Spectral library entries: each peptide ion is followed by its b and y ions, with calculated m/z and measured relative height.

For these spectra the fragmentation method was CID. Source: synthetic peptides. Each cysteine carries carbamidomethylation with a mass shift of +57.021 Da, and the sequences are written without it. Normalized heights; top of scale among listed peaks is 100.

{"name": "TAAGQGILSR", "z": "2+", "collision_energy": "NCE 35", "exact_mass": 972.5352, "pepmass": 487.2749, "msms": [[173.092,30,"b2"],[175.119,4,"y1"],[244.129,15,"b3"],[262.151,25,"y2"],[273.174,1,"y5++"],[301.151,6,"b4"],[337.203,6,"y6++"],[365.714,2,"y7++"],[375.235,51,"y3"],[401.233,64,"y8++"],[429.209,18,"b5"],[436.751,8,"y9++"],[545.341,69,"y5"],[599.315,16,"b7"],[673.399,18,"y6"],[712.399,9,"b8"],[730.421,53,"y7"],[799.431,3,"b9"],[801.458,100,"y8"],[872.495,1,"y9"]]}

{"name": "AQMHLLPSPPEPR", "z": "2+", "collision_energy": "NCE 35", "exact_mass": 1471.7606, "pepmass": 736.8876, "msms": [[272.172,8,"y2"],[331.143,1,"b3"],[396.215,1,"b7++"],[401.214,1,"y3"],[468.202,6,"b4"],[488.258,1,"b9++"],[498.267,1,"y4"],[503.290,1,"y9++"],[571.819,10,"y10++"],[581.286,28,"b5"],[595.320,12,"y5"],[601.305,1,"b11++"],[637.340,8,"y11++"],[682.352,4,"y6"],[694.370,65,"b6"],[701.369,2,"y12++"],[779.405,100,"y7"],[791.423,1,"b7"],[878.455,5,"b8"],[892.489,41,"y8"],[975.508,1,"b9"],[1005.573,17,"y9"],[1072.561,1,"b10"],[1142.632,4,"y10"],[1201.603,14,"b11"],[1273.672,2,"y11"],[1298.656,1,"b12"]]}

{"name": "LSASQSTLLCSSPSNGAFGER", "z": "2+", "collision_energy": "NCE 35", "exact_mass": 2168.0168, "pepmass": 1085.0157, "msms": [[359.193,1,"b4"],[361.183,6,"y3"],[487.251,3,"b5"],[508.251,14,"y4"],[511.239,1,"y10++"],[574.283,1,"b6"],[579.289,4,"y5"],[636.310,12,"y6"],[675.331,3,"b7"],[691.312,1,"y13++"],[750.353,7,"y7"],[788.415,9,"b8"],[798.378,1,"y15++"],[837.385,4,"y8"],[841.894,1,"y16++"],[901.499,11,"b9"],[905.923,4,"y17++"],[934.438,100,"y9"],[949.439,9,"y18++"],[984.958,7,"y19++"],[1021.470,50,"y10"],[1028.474,2,"y20++"],[1061.530,10,"b10"],[1108.502,41,"y11"],[1148.562,5,"b11"],[1235.594,11,"b12"],[1268.532,83,"y12"],[1332.646,1,"b13"],[1381.616,53,"y13"],[1419.678,3,"b14"],[1494.701,17,"y14"],[1533.721,5,"b15"],[1590.743,2,"b16"],[1595.748,9,"y15"],[1661.780,5,"b17"],[1682.780,9,"y16"],[1808.848,6,"b18"],[1810.839,3,"y17"],[1865.870,1,"b19"],[1897.871,1,"y18"],[1968.908,1,"y19"],[1994.912,4,"b20"]]}

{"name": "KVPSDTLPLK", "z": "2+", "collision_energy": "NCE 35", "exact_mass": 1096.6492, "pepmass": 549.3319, "msms": [[228.171,12,"b2"],[260.197,1,"y2"],[264.145,1,"b5++"],[325.223,1,"b3"],[357.250,4,"y3"],[371.211,1,"b7++"],[387.224,1,"y7++"],[412.255,1,"b4"],[419.737,1,"b8++"],[435.750,28,"y8++"],[470.334,1,"y4"],[476.279,1,"b9++"],[485.284,14,"y9++"],[527.282,4,"b5"],[571.381,5,"y5"],[628.330,1,"b6"],[686.408,1,"y6"],[741.414,3,"b7"],[773.440,2,"y7"],[838.467,1,"b8"],[870.493,100,"y8"],[951.551,2,"b9"],[969.562,10,"y9"]]}

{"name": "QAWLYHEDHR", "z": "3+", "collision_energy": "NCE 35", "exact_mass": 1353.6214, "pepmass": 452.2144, "msms": [[156.593,2,"y2++"],[175.119,3,"y1"],[200.103,4,"b2"],[214.106,1,"y3++"],[278.627,1,"y4++"],[312.178,46,"y2"],[347.157,9,"y5++"],[386.182,27,"b3"],[400.198,5,"b6++"],[427.205,1,"y3"],[428.688,100,"y6++"],[464.719,1,"b7++"],[485.230,35,"y7++"],[499.266,1,"b4"],[522.233,20,"b8++"],[556.247,5,"y4"],[578.270,48,"y8++"],[590.762,2,"b9++"],[613.789,6,"y9++"],[662.330,2,"b5"],[693.306,1,"y5"],[799.389,1,"b6"]]}

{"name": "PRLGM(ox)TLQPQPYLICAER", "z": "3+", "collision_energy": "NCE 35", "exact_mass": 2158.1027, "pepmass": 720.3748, "msms": [[212.637,1,"b4++"],[254.161,2,"b2"],[286.155,1,"b5++"],[304.162,1,"y2"],[324.660,1,"y5++"],[336.679,2,"b6++"],[367.245,1,"b3"],[375.199,2,"y3"],[381.202,1,"y6++"],[393.221,3,"b7++"],[424.267,1,"b4"],[457.250,18,"b8++"],[462.734,1,"y7++"],[505.776,4,"b9++"],[511.260,18,"y8++"],[535.229,10,"y4"],[569.805,61,"b10++"],[571.302,12,"b5"],[575.290,1,"y9++"],[618.332,4,"b11++"],[623.816,99,"y10++"],[648.313,12,"y5"],[672.350,5,"b6"],[687.845,8,"y11++"],[699.864,10,"b12++"],[756.406,9,"b13++"],[761.397,10,"y6"],[785.434,13,"b7"],[794.911,1,"y13++"],[812.948,8,"b14++"],[868.429,1,"y14++"],[892.963,3,"b15++"],[896.940,1,"y15++"],[913.492,84,"b8"],[924.461,4,"y7"],[928.482,2,"b16++"],[1010.545,1,"b9"],[1021.514,100,"y8"],[1031.532,1,"y17++"],[1138.604,13,"b10"],[1149.572,2,"y9"],[1235.656,1,"b11"],[1246.625,27,"y10"],[1374.683,2,"y11"],[1398.720,1,"b12"],[1511.804,1,"b13"],[1624.888,1,"b14"]]}

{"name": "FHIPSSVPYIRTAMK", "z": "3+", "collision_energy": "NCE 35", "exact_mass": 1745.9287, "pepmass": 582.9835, "msms": [[175.099,1,"y3++"],[248.139,1,"b4++"],[278.153,1,"y2"],[285.135,36,"b2"],[291.655,1,"b5++"],[303.673,1,"y5++"],[335.171,1,"b6++"],[349.190,1,"y3"],[360.215,1,"y6++"],[384.706,1,"b7++"],[398.219,50,"b3"],[433.232,1,"b8++"],[441.747,1,"y7++"],[450.238,1,"y4"],[490.273,12,"y8++"],[495.271,1,"b4"],[514.764,1,"b9++"],[539.807,2,"y9++"],[571.306,5,"b10++"],[583.324,1,"y10++"],[606.339,1,"y5"],[626.840,2,"y11++"],[669.336,1,"b6"],[675.366,100,"y12++"],[719.423,2,"y6"],[731.908,87,"y13++"],[735.399,2,"b13++"],[768.404,3,"b7"],[800.437,2,"y14++"],[800.919,5,"b14++"],[865.457,1,"b8"],[882.487,1,"y7"],[979.539,11,"y8"],[1028.520,1,"b9"],[1078.608,1,"y9"],[1141.604,1,"b10"],[1165.640,1,"y10"],[1252.672,1,"y11"],[1462.809,1,"y13"]]}

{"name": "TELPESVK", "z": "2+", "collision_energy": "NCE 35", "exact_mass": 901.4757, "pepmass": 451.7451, "msms": [[147.113,1,"y1"],[231.098,56,"b2"],[246.181,1,"y2"],[280.158,1,"y5++"],[333.213,2,"y3"],[336.700,3,"y6++"],[344.182,21,"b3"],[401.221,1,"y7++"],[441.234,1,"b4"],[462.256,1,"y4"],[559.309,63,"y5"],[570.277,1,"b5"],[657.309,1,"b6"],[672.393,100,"y6"],[756.377,1,"b7"],[801.435,2,"y7"]]}

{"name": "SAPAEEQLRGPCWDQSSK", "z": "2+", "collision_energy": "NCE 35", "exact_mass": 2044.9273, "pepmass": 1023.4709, "msms": [[321.177,2,"y3"],[449.235,9,"y4"],[456.209,1,"b5"],[520.262,1,"b10++"],[564.262,5,"y5"],[568.788,1,"b11++"],[585.251,1,"b6"],[667.320,1,"y11++"],[713.310,1,"b7"],[731.349,3,"y12++"],[741.843,1,"b13++"],[750.342,6,"y6"],[795.870,9,"y13++"],[799.357,1,"b14++"],[826.394,2,"b8"],[860.391,5,"y14++"],[863.386,1,"b15++"],[895.910,3,"y15++"],[906.902,4,"b16++"],[910.372,2,"y7"],[944.436,100,"y16++"],[950.418,5,"b17++"],[982.495,26,"b9"],[1007.425,7,"y8"],[1039.517,6,"b10"],[1064.447,22,"y9"],[1136.569,1,"b11"],[1220.548,13,"y10"],[1296.600,5,"b12"],[1333.632,8,"y11"],[1461.690,3,"y12"],[1482.679,8,"b13"],[1590.733,4,"y13"],[1597.706,33,"b14"],[1719.776,2,"y14"],[1725.765,6,"b15"],[1790.813,1,"y15"],[1812.797,3,"b16"],[1887.865,1,"y16"],[1899.829,1,"b17"]]}

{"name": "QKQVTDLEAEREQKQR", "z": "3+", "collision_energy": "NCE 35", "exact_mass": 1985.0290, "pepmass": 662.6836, "msms": [[257.161,1,"b2"],[280.169,1,"y4++"],[293.171,1,"b5++"],[303.178,1,"y2"],[344.690,1,"y5++"],[385.219,1,"b3"],[422.741,7,"y6++"],[431.272,1,"y3"],[484.288,1,"b4"],[487.262,1,"y7++"],[522.781,14,"y8++"],[559.331,2,"y4"],[571.788,19,"b10++"],[585.336,1,"b5"],[587.302,6,"y9++"],[643.844,49,"y10++"],[649.839,1,"b11++"],[688.374,1,"y5"],[700.362,1,"b6"],[701.358,25,"y11++"],[714.360,1,"b12++"],[751.882,78,"y12++"],[778.389,1,"b13++"],[801.416,51,"y13++"],[813.446,1,"b7"],[842.437,1,"b14++"],[844.475,1,"y6"],[865.445,100,"y14++"],[906.466,2,"b15++"],[929.492,1,"y15++"],[942.489,1,"b8"],[1044.554,1,"y8"],[1142.569,1,"b10"],[1427.713,1,"b12"],[1555.771,1,"b13"]]}